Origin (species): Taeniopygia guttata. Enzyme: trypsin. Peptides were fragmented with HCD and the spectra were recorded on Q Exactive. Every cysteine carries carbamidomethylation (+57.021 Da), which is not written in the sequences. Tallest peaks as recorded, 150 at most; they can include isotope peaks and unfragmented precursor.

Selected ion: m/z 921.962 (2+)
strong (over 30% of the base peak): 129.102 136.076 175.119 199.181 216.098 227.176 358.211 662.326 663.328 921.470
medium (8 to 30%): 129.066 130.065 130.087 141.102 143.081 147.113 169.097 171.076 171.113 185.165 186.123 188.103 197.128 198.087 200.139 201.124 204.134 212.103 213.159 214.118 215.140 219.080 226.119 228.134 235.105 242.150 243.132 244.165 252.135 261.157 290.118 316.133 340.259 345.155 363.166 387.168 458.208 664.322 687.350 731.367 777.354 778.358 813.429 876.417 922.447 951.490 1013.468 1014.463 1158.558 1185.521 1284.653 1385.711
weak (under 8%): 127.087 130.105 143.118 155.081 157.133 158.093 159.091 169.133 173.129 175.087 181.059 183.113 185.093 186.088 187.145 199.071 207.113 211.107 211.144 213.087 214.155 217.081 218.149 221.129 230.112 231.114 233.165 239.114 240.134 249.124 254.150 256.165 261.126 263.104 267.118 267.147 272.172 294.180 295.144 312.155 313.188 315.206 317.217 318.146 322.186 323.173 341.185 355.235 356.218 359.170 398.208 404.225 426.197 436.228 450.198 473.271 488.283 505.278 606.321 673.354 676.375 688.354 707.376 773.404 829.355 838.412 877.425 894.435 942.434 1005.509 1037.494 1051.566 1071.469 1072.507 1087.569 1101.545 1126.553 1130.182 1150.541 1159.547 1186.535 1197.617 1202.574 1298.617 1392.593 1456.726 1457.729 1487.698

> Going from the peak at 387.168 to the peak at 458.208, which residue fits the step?
The observed gap, 71.040, agrees with the residue mass of alanine (A), 71.037.

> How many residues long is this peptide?
The peptide is 17 residues long.

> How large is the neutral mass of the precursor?
1841.909 Da, the result of (m/z minus 1.00728) times 2.

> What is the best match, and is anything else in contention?
PAM(+15.99)AATSFVLMTTFPNK
ID confidence: 99%
Not ruled out: -

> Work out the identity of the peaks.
[(147.11, "y1"), (261.16, "y2"), (358.21, "y3"), (505.28, "y4"), (606.32, "y5"), (707.38, "y6"), (838.41, "y7"), (951.49, "y8"), (1197.62, "y10"), (1284.65, "y11"), (1385.71, "y12"), (1456.73, "y13"), (169.10, "b2"), (316.13, "b3"), (387.17, "b4"), (458.21, "b5"), (1005.51, "b10"), (129.10, "y1-H2O"), (130.09, "y1-NH3"), (341.19, "y3-NH3"), (252.14, "b3-CH4SO"), (323.17, "b4-CH4SO"), (141.10, "a2"), (130.11, "y1-H2O isotope"), (1457.73, "y13 isotope")]

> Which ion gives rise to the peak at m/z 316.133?
The ion b3 gives the peak at m/z 316.133; it corresponds to the first 3 residues (PAM), charge 1+.

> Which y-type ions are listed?
y1, y2, y3, y4, y5, y6, y7, y8, y10, y11, y12 and y13.

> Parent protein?
NSFL1 cofactor (NSFL1C, A0A674HQC7), residues 400 to 416; the same sequence is also encoded elsewhere (other genes: 2).